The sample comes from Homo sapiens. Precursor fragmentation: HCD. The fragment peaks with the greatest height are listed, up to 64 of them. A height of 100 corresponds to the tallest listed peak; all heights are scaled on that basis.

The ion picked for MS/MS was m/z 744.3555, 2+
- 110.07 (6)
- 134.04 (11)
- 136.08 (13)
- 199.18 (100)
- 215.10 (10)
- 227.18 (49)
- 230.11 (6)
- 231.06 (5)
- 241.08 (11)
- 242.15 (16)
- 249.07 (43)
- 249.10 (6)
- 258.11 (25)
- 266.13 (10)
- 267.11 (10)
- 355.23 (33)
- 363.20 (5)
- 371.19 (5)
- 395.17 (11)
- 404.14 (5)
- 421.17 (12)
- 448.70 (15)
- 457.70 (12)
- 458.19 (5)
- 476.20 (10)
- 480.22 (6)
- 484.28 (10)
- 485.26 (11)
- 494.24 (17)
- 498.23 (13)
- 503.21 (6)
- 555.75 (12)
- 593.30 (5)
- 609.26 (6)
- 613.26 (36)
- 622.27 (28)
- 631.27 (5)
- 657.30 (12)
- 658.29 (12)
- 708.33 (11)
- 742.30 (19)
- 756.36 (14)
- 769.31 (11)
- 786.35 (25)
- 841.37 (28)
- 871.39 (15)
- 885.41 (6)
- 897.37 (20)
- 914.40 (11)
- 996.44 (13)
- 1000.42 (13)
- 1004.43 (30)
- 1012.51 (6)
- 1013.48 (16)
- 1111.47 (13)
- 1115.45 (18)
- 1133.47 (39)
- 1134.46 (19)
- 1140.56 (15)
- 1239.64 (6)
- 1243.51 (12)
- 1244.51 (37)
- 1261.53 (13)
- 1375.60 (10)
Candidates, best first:
#1 ILQEYVEHQVDD (0.99)
Theoretical neutral mass: 1486.6940 Da
Precursor error: +1.7 ppm
Intensity explained: 67%
Taxon: Homo sapiens
Neutral mass: 1486.696 Da
Annotated peaks: 110.07 = imm(H) | 134.04 = y1 | 136.08 = imm(Y) | 199.18 = a2 | 215.10 = internal-VD | 227.18 = b2 | 230.11 = internal-QE-CO | 231.06 = y2-H2O | 242.15 = internal-LQ | 249.07 = y2 | 249.10 = internal-EH-H2O | 258.11 = internal-QE | 266.13 = internal-HQ | 267.11 = internal-EH | 355.23 = b3 | 371.19 = internal-LQE | 395.17 = internal-EHQ | 421.17 = internal-QEY | 458.19 = y4-H2O | 476.20 = y4 | 480.22 = internal-HQVD | 484.28 = b4 | 494.24 = internal-VEHQ | 613.26 = y5 | 622.27 = y10-H2O++ | 631.27 = y10++ | 742.30 = y6 | 841.37 = y7 | 1004.43 = y8 | 1012.51 = b8 | 1133.47 = y9 | 1140.56 = b9 | 1239.64 = b10 | 1243.51 = y10-H2O | 1244.51 = y10-NH3 | 1261.53 = y10